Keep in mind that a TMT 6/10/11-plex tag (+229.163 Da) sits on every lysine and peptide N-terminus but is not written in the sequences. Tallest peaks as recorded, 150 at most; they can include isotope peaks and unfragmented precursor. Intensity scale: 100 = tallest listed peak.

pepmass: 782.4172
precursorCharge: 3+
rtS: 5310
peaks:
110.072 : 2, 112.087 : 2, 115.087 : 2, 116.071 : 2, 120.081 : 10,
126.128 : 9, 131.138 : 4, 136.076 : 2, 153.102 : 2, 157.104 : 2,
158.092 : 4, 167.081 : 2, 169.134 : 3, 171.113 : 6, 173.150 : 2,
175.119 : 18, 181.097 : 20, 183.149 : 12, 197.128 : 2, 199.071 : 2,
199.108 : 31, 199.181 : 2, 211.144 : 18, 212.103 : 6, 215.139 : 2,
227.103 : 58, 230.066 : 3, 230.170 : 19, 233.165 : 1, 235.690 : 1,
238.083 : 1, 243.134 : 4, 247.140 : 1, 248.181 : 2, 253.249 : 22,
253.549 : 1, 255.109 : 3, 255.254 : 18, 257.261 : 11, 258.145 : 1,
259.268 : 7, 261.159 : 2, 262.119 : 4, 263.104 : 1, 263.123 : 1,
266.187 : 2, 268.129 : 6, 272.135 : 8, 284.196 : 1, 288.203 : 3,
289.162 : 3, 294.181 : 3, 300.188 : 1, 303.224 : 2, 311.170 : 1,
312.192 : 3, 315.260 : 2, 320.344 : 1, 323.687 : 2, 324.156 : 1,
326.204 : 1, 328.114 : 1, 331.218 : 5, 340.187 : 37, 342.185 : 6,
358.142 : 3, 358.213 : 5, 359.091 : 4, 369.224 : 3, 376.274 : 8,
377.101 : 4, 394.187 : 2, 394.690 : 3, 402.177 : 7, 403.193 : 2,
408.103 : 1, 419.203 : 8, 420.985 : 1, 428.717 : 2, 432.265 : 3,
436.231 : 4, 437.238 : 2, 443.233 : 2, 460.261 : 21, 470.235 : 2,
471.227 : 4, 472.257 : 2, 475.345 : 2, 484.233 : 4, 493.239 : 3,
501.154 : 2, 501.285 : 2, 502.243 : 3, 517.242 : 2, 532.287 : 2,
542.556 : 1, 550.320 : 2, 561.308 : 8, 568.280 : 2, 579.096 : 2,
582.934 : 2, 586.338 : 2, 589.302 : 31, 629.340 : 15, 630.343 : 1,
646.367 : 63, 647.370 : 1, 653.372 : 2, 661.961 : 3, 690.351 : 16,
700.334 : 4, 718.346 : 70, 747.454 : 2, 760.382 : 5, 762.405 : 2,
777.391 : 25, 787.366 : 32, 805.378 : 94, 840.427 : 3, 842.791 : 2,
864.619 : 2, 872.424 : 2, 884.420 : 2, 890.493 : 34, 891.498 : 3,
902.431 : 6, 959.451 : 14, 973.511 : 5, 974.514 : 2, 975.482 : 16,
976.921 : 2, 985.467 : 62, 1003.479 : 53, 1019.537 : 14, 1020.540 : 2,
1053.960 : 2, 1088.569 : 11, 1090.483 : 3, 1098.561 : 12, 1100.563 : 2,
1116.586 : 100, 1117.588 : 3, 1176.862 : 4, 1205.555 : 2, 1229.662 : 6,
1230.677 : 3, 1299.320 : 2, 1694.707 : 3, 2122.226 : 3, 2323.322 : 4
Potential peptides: {"TEEESPTLLPELMPLFNR": 0.99}
Modified residues: only the fixed ones
Molecular formula: C102[13C]4H170N23[15N]O33S
Calculated monoisotopic mass: 2344.2187 Da
Intensity explained: 77%
Bond coverage: 14 of 17
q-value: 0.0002
Stretches of unproven order: L12-M13, P14-L15
Labelled peaks: y(9) 1116.586 | b(5) 805.378 | b(4) 718.346 | y(5) 646.367 | b(7)-H2O 985.467 | internal PE 227.103 | b(7) 1003.479 | internal LPE 340.187 | y(7) 890.493 | b(5)-H2O 787.366 | b(3) 589.302 | internal PT 199.108 | b(2) 460.261 | internal PT-H2O 181.097 | whole tag 230.170 | y(1) 175.119 | internal LP 211.144 | a(7) 975.482 | a(4) 690.351 | y(5)-NH3 629.340 | y(8) 1019.537 | b(8)-H2O 1098.561 | internal LP-CO 183.149 | imm. F 120.081 | tag reporter 126.128 | a(3) 561.308 | y(2)-NH3 272.135 | y(3)-NH3 419.203 | b(6) 902.431 | internal LMP 342.185 | internal PT-CO 171.113 | b(1) 331.218 | internal PLF 358.213 | y(6)-NH3 760.382 | y(1)-NH3 158.092 | tag reporter 131.138 | internal PELM 471.227 | internal FN 262.119 | y(3) 436.231 | b(4)-H2O 700.334 | internal EL 243.134 | y(2) 289.162 | a(2) 432.265 | internal PTL-H2O 294.181 | internal PTL 312.192 | y(7) 13C 891.498 | y(9) 13C 1117.588 | b(6)-H2O 884.420 | internal PLFN 472.257 | imm. R-NH3 112.087 | y(3) 13C 437.238 | y(8) 13C 1020.540 | internal PELMP 568.280 | internal LF 261.159 | y(4)-NH3 532.287 | internal TL-H2O 197.128 | y(5)^2 323.687 | a(1) 303.224 | internal TL 215.139 | internal LF-CO 233.165 | y(5)-NH3 13C 630.343 | internal FN 13C 263.123 | y(5) 13C 647.370

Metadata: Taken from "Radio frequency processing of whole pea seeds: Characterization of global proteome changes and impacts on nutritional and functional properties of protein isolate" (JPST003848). Source organism: Lathyrus oleraceus subsp. oleraceus. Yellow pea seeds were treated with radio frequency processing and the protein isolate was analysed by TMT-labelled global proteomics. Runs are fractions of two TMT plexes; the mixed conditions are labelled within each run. enzyme=trypsin. Acquisition was done on Q Exactive.